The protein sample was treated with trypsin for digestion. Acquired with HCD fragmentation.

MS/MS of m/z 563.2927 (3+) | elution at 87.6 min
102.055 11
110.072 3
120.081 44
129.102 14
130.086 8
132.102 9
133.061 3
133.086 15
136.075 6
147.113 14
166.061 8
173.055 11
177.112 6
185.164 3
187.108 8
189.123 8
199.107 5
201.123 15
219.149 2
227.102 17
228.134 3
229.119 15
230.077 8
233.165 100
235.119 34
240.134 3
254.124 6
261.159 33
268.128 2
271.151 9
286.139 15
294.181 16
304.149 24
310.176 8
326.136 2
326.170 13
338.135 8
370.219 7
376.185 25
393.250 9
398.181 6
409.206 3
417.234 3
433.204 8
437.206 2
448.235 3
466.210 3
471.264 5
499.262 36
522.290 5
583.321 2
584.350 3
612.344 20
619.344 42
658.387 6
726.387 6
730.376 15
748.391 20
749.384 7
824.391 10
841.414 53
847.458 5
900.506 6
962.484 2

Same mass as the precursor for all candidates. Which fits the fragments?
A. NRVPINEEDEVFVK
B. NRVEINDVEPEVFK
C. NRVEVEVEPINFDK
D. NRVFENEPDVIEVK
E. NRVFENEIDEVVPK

Option B.

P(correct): 0.99
Marked peaks: 102.055 = Imm-E, 120.081 = Imm-F, 129.102 = y1-H2O, 130.086 = y1-NH3, 147.113 = y1, 199.107 = internal-EP-CO, 201.123 = internal-VE-CO, 227.102 = internal-EP, 228.134 = internal-IN, 229.119 = internal-VE, 230.077 = internal-ND, 254.124 = b2-NH3, 271.151 = b2, 294.181 = y2, 310.176 = y5²⁺, 326.170 = internal-VEP, 370.219 = b3, 376.185 = internal-EVF, 393.250 = y3, 471.264 = a4, 499.262 = b4, 522.290 = y4, 584.350 = a5, 612.344 = b5, 619.344 = y5, 726.387 = b6, 730.376 = y6-H2O, 748.391 = y6, 824.391 = b7-NH3, 841.414 = b7, 847.458 = y7, 962.484 = y8